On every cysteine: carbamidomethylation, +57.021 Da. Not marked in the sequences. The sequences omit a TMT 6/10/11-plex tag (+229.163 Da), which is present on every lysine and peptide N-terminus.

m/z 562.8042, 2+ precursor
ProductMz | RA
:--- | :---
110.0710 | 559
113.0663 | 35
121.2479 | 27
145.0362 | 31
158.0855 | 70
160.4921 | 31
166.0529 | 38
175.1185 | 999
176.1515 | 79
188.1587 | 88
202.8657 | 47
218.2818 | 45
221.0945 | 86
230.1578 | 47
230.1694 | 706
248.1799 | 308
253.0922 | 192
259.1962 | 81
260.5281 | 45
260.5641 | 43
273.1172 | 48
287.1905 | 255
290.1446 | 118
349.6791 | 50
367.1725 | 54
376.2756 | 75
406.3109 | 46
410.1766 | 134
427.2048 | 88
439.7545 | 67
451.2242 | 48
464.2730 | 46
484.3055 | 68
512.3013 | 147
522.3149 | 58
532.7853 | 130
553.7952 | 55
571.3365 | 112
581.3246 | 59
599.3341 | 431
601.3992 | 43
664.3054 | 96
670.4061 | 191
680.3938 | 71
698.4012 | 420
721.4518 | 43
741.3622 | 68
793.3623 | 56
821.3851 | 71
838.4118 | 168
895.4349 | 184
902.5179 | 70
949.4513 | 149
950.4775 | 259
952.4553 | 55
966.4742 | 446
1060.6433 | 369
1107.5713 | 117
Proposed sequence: GPGASVHDR
ID confidence: high
Runners-up: none
PTMs: only the fixed ones
Chemical formula: C44[13C]4H78N15[15N]O15
Monoisotopic mass: 1123.5937 Da
Backbone bonds with an ion: 7 of 8
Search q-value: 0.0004
Protein match: Large proline-rich protein BAG6 (BAG6, P46379)
Measured neutral mass: 1123.594 Da
Order not shown by the fragments: G3-A4
Annotation: {"110.0710": "H immonium", "175.1185": "y1", "230.1694": "tag ion", "253.0922": "HD internal", "259.1962": "a1", "273.1172": "y2-NH3", "287.1905": "b1", "290.1446": "y2", "410.1766": "y3-NH3", "427.2048": "y3", "484.3055": "a4", "512.3013": "b4", "553.7952": "parent-H2O²⁺", "571.3365": "a5", "581.3246": "b5-H2O", "599.3341": "b5", "670.4061": "a6", "680.3938": "b6-H2O", "698.4012": "b6", "741.3622": "y7", "821.3851": "y8-NH3", "838.4118": "y8", "950.4775": "b8"}

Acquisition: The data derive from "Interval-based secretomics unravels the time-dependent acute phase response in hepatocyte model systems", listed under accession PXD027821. The sample is from Homo sapiens. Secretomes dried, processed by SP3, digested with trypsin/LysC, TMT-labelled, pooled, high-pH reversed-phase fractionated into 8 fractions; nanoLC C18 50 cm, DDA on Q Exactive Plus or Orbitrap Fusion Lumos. Recorded for this sample: material: secretome (cell culture supernatant). Digestion was done with trypsin.